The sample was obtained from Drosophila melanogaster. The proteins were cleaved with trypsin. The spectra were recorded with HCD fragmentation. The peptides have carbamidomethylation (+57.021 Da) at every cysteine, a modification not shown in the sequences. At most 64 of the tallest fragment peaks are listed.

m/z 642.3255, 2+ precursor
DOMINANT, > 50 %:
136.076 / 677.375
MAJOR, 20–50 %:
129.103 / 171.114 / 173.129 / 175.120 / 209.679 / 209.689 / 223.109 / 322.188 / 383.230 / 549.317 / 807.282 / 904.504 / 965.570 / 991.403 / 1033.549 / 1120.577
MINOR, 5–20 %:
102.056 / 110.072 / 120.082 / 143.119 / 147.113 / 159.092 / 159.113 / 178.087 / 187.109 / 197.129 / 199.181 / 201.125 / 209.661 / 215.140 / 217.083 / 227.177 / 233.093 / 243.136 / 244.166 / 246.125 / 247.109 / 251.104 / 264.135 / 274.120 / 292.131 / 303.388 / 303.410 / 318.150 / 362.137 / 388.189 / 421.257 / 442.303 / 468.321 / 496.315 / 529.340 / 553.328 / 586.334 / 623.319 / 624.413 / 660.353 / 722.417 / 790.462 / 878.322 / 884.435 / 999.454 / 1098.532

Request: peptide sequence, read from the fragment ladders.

Precursor (2+) at m/z 642.3255: neutral mass 1282.636 Da.

y ions read from the C-terminal end; the starting point is water plus a proton (19.018):
y1 175.120: +156.102 = R
y2 322.188: +147.068 = F
y3 421.257: +99.069 = V
y4 549.317: +128.060 = Q
y5 677.375: +128.058 = Q
y6 790.462: +113.087 = L/I
y7 904.504: +114.042 = N
y8 1033.549: +129.045 = E
y9 1120.577: +87.028 = S
MH+ exceeds the last y ion by 163.07, corresponding to Y

Answer: the peptide is YSENLQQVFR, with calculated mass 1282.631 Da. These steps cannot tell L from I.

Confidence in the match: 99%
Peak annotations:
mz,ion
175.120,y1
322.188,y2
421.257,y3
549.317,y4
677.375,y5
790.462,y6
904.504,y7
1033.549,y8
1120.577,y9
251.104,b2
660.353,y5-NH3
233.093,b2-H2O
362.137,b3-H2O
223.109,a2
102.056,immonium E
120.082,immonium F
136.076,immonium Y